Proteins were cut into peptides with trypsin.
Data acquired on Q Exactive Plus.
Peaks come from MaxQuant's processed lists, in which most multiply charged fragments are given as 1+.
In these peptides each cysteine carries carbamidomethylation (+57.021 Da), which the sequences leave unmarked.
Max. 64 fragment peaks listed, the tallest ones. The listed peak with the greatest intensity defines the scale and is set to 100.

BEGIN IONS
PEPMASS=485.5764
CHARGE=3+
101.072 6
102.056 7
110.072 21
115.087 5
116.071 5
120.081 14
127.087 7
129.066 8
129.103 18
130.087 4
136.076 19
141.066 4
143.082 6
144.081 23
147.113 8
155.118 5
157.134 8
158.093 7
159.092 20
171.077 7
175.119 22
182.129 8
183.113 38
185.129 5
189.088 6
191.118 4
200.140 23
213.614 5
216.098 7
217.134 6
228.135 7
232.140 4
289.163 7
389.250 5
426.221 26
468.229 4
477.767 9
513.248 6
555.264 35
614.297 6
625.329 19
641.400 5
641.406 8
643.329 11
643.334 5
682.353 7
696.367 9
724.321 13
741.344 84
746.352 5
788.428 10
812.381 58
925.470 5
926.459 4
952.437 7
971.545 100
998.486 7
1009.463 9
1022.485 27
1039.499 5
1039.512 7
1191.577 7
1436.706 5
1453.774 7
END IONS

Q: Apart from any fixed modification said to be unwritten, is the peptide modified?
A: No modifications to list.

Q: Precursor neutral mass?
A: 1453.707 Da, found by subtracting 1.00728 from the m/z and multiplying the difference by 3.

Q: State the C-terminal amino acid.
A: Arginine (R)

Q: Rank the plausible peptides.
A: QVSTNLAWEHNR (99%)

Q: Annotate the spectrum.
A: a_1 at 101.072; imm(E) at 102.056; imm(H) at 110.072; internal LA-CO at 157.134; y_1-NH3 at 158.093; imm(W) at 159.092; internal ST-H2O at 171.077; y_1 at 175.119; internal LA at 185.129; internal ST at 189.088; a_2 at 200.140; y_3++ at 213.614; internal TN at 216.098; b_2 at 228.135; y_2 at 289.163; y_3 at 426.221; y_4 at 555.264; y_10++ at 614.297; b_6-H2O at 625.329; b_7-H2O at 696.367; y_5-NH3 at 724.321; y_5 at 741.344; y_6 at 812.381; y_7 at 925.470; y_8-NH3 at 1022.485; y_8 at 1039.512

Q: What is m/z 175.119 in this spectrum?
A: You are looking at y_1 at m/z 175.119, which corresponds to the last residue (R), charge 1+.